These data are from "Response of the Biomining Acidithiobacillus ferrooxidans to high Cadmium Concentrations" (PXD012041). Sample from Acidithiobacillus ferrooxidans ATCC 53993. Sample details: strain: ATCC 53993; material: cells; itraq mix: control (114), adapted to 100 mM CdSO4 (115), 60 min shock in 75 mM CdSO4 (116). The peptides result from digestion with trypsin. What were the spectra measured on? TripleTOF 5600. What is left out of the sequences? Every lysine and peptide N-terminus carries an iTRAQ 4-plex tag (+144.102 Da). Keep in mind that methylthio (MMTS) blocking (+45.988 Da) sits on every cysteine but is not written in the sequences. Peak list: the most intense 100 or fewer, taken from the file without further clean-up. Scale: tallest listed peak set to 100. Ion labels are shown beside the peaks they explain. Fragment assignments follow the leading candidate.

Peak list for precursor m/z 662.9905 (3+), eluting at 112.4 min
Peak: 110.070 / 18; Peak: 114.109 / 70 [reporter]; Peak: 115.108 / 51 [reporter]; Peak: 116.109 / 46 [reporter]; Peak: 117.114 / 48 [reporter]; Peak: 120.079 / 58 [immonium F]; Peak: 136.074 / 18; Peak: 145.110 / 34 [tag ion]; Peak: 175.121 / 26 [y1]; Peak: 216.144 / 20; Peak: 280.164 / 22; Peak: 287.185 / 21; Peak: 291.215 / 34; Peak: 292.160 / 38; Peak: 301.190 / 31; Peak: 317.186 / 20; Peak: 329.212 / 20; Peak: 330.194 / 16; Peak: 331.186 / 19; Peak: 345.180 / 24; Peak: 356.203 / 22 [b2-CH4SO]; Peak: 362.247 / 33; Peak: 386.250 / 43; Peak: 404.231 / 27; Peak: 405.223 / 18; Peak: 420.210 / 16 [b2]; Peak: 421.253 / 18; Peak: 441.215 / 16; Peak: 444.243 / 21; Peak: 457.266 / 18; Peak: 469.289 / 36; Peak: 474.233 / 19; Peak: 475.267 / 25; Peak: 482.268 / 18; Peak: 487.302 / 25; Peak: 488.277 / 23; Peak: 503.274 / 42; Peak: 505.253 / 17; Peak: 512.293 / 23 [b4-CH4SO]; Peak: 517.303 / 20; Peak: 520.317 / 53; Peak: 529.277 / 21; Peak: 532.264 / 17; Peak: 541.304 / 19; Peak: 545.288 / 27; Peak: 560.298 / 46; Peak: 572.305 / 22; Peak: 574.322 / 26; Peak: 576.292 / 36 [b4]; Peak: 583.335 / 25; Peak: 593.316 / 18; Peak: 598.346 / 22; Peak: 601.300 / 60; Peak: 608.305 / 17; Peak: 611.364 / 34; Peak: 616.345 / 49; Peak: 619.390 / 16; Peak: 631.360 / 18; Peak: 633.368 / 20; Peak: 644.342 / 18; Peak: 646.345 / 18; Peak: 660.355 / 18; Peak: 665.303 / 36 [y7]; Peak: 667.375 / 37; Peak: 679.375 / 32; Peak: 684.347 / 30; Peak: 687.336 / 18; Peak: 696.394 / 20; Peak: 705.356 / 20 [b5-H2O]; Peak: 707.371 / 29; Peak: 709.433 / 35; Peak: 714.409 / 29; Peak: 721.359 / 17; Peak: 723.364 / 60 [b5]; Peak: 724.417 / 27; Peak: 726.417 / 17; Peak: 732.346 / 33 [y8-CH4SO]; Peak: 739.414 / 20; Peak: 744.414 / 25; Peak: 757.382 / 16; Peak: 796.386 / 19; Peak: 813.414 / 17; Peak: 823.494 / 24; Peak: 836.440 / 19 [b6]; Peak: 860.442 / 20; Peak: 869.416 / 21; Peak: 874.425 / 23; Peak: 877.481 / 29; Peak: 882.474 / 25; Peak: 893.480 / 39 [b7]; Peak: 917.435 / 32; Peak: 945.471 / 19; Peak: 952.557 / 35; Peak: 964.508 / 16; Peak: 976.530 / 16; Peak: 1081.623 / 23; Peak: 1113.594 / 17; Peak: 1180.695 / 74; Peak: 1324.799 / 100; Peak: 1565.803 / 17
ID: M[+15.9949]QVGFIGLGQMGSGM[+15.9949]AAR, probability 0.80 / M[+15.9949]QVGFIGLGQM[+15.9949]GSGMAAR, probability 0.10
Source protein: NAD(P)-dependent oxidoreductase (DN052_07925, A0A2W1KPB3)
Residues: 1-18
Protein's organism: Acidithiobacillus ferrooxidans